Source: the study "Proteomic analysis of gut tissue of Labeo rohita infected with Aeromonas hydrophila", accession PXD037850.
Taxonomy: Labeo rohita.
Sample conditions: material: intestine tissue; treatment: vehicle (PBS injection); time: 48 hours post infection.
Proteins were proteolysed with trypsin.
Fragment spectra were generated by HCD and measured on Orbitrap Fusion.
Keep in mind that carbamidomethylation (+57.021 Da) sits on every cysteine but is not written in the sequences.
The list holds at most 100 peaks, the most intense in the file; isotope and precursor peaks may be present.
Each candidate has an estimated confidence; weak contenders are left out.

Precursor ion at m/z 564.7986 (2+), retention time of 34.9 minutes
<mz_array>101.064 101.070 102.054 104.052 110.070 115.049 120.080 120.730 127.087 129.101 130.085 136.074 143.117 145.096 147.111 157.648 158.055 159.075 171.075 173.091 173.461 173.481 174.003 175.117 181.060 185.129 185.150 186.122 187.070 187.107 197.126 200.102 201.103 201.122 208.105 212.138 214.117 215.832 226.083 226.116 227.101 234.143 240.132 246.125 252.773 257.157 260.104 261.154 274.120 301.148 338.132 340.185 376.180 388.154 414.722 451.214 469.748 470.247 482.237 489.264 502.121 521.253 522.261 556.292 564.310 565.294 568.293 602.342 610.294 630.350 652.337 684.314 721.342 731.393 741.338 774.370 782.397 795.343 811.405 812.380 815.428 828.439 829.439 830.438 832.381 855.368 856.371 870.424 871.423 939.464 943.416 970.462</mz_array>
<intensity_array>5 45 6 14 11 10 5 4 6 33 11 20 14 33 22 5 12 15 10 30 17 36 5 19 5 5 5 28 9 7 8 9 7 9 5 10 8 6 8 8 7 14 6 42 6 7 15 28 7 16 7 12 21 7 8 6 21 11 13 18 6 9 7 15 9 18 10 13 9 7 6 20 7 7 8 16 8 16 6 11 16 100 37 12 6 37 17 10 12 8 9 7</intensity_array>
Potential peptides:
#1 TAQPEIIDNK (confidence 99%)
Monoisotopic mass: 1127.5823 Da | Error: +0.3 ppm | Share of listed intensity explained: 40% | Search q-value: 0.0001 | Protein match: Filamin-B (H4Q32_023159, A0ABQ8M7X5) | Residues: 1716-1725 | Protein's organism: Labeo rohita | Order not shown by the fragments: T1-A2
Matched peaks: y1 147.111, y2 261.154, y3 376.180, y4 489.264, y5 602.342, y6 731.393, y7 828.439, y7++ 414.722, b2 173.091, b3 301.148, y1-H2O 129.101, y1-NH3 130.085, y7-NH3 811.405, y8-NH3 939.464, y8-H2O++ 469.748, a2 145.096, internal-PEI 340.185, internal-PEIID 568.293, Imm-Q 101.070, Imm-E 102.054, y8-H2O++ M+1 470.247, y7 M+1 829.439, y7 M+2 830.438